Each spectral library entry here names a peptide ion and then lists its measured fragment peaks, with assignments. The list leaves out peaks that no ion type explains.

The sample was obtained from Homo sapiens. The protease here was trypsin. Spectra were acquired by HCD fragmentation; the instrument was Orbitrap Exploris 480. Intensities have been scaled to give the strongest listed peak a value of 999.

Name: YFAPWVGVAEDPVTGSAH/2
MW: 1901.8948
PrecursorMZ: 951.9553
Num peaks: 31
110.0713 102 H immonium
120.0809 76 F immonium
136.0756 242 Y immonium
156.0769 367 y1
159.0920 178 W immonium
169.0983 111 internal AP
227.1141 119 y2
256.1440 523 internal PW-28
283.1436 449 a2
284.1394 999 internal PW
311.1386 395 b2
355.1767 144 internal APW
371.1680 176 y4
382.1749 116 b3
383.2090 367 internal PWV
440.2320 180 internal PWVG
472.2137 360 y5
513.2673 82 internal PVTGSA
539.2969 137 internal PWVGV
668.3351 973 y7
761.3740 129 y15^2
761.8710 206 y15^2 M+1
783.3618 177 y8
912.4061 177 y9
983.4399 455 y10
1082.5082 117 y11
1121.5323 102 y12-18
1139.5303 829 y12
1238.6035 379 y13
1521.7362 110 y15
1522.7380 181 y15 M+1
Assignment confidence: 99%

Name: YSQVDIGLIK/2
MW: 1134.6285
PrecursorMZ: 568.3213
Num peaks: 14
129.1024 100 y1-18
130.0860 97 y1-17
136.0755 999 Y immonium
147.1125 188 y1
223.1082 205 a2
260.1972 76 y2
286.1401 64 internal DIG
430.3028 127 y4
434.2662 72 y8-18^2
543.3838 103 y5
658.4162 129 y6
757.4846 132 y7
885.5408 84 y8
972.5725 137 y9
Assignment confidence: 99%

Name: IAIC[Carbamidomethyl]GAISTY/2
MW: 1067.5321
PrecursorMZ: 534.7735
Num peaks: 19
133.0433 78 C(cam) immonium
136.0756 864 Y immonium
157.1331 269 a2
161.0923 127 internal ST-28
173.1286 115 internal IS-28
182.0810 999 y1
183.1134 90 internal IS-18
185.1283 356 b2
189.0865 205 internal ST
201.1232 110 internal IS
265.1189 131 y2-18
274.1224 96 internal IC[Carbamidomethyl]
283.1289 395 y2
289.0962 507 internal C[Carbamidomethyl]GA
402.1796 420 internal AIC[Carbamidomethyl]G
487.2697 79 a5
515.2656 139 b5
558.3076 127 a6
586.3007 294 b6
Assignment confidence: 99%

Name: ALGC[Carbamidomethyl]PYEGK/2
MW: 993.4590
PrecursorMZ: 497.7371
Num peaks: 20
129.1022 148 y1-18
130.0865 62 y1-17
133.0433 124 C(cam) immonium
136.0758 150 Y immonium
147.1127 106 y1
157.1336 999 a2
185.1287 291 b2
186.1251 57 y2-18
204.1351 127 y2
218.0600 82 internal GC[Carbamidomethyl]
233.1289 120 internal PY-28
242.1511 71 b3
261.1233 104 internal PY
315.1647 109 y3-18
333.1772 141 y3
390.1662 174 internal PYE
447.1894 43 internal PYEG
575.2859 58 y5-18
593.2930 763 y5
810.3441 576 y7
Assignment confidence: 99%